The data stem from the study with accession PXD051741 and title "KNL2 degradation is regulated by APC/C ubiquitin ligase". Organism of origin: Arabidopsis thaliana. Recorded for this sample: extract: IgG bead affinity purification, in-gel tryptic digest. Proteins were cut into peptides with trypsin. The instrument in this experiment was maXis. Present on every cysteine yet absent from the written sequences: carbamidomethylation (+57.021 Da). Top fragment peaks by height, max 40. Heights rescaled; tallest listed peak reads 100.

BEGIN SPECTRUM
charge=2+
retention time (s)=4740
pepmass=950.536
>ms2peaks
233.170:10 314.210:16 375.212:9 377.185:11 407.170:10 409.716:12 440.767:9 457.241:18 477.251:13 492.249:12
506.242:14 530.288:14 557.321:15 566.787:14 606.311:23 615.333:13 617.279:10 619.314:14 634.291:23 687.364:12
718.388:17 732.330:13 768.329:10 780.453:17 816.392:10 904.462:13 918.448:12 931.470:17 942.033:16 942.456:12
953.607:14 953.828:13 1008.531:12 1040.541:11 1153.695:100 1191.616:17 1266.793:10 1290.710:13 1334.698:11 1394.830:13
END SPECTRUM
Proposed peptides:
#1 QMFVQLPEALSLLALAR, 90%
Molecular formula: C87H146N22O23S | Intensity explained: 31% | Bond coverage: 4 of 16 | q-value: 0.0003 | Order not shown by the fragments: Q1-F3, P7-R17
Ions assigned: 407.170 = b3, 506.242 = b4, 617.279 = b5-NH3, 634.291 = b5, 942.033 = precursor-NH3 2+, 1153.695 = y11, 1266.793 = y12, 1394.830 = y13